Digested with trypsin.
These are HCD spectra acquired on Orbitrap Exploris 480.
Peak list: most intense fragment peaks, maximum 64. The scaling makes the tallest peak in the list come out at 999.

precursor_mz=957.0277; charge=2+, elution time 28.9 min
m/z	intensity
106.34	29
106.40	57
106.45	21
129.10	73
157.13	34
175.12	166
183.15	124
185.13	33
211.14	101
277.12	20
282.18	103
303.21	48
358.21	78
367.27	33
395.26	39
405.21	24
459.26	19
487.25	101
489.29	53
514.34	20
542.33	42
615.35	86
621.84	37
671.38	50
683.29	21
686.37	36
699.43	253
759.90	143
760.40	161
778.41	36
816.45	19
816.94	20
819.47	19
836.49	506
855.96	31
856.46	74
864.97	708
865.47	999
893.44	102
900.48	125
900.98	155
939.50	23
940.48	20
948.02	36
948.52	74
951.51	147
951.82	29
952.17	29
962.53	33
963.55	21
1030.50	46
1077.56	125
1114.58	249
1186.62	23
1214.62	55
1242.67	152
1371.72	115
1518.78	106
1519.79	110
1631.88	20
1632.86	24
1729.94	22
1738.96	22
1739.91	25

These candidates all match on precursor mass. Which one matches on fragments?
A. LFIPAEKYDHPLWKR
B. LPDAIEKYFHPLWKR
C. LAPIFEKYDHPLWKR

C, peptide LAPIFEKYDHPLWKR. Match counts for b and y ions: 18 for A, 10 for B and 24 for C.

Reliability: near certain
Annotated peaks: 175.12: y1; 303.21: y2; 489.29: y3; 699.43: y5; 836.49: y6; 951.51: y7; 1114.58: y8; 1242.67: y9; 621.84: y9++; 1371.72: y10; 686.37: y10++; 1518.78: y11; 759.90: y11++; 1631.88: y12; 864.97: y13++; 900.48: y14++; 185.13: b2; 282.18: b3; 395.26: b4; 542.33: b5; 671.38: b6; 962.53: b8; 1077.56: b9; 1214.62: b10; 819.47: y6-NH3; 855.96: y13-H2O++; 856.46: y13-NH3++; 157.13: a2; 367.27: a4; 514.34: a5; 1186.62: a10; 948.02: parent-H2O++; 948.52: parent-NH3++; 183.15: int PI-CO; 211.14: int PI; 277.12: int FE; 358.21: int PIF; 405.21: int FEK; 487.25: int PIFE; 615.35: int PIFEK; 778.41: int PIFEKY; 760.40: y11++ iso1; 865.47: y13++ iso1; 900.98: y14++ iso1; 1519.79: y11 iso1